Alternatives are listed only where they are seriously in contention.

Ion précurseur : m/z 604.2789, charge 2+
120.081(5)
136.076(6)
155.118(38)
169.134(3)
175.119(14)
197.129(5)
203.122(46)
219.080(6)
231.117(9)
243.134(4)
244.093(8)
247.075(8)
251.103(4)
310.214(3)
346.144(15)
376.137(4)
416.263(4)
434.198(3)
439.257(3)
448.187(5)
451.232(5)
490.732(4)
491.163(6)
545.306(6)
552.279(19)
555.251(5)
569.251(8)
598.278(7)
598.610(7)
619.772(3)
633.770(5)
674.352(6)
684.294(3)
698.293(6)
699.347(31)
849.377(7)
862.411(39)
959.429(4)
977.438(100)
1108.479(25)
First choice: VMDYFTFER [0.99]
PTMs: none; Chemical formula: C56H78N12O16S; Calculated mass: 1206.5379 Da; Precursor mass error: +4.4 ppm; Backbone bonds with an ion: 7 of 8; Protein: AAA+ ATPase domain-containing protein (Moth_0638, Q2RKS3); Organism: Moorella thermoacetica
Annotation: y1 (175.119) | y3 (451.232) | y4 (552.279) | y5 (699.347) | y6 (862.411) | y7 (977.438) | y8 (1108.479) | b2 (231.117) | b3 (346.144) | y7-H2O (959.429) | a2 (203.122) | internal MD-CO (219.080) | internal MD (247.075) | F immonium (120.081) | Y immonium (136.076)

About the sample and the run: Sample organism: Moorella thermoacetica ATCC 39073. Conditions of this sample: strain: ATCC 39073. Digestion enzyme: trypsin. Measured on Orbitrap Fusion Lumos (HCD).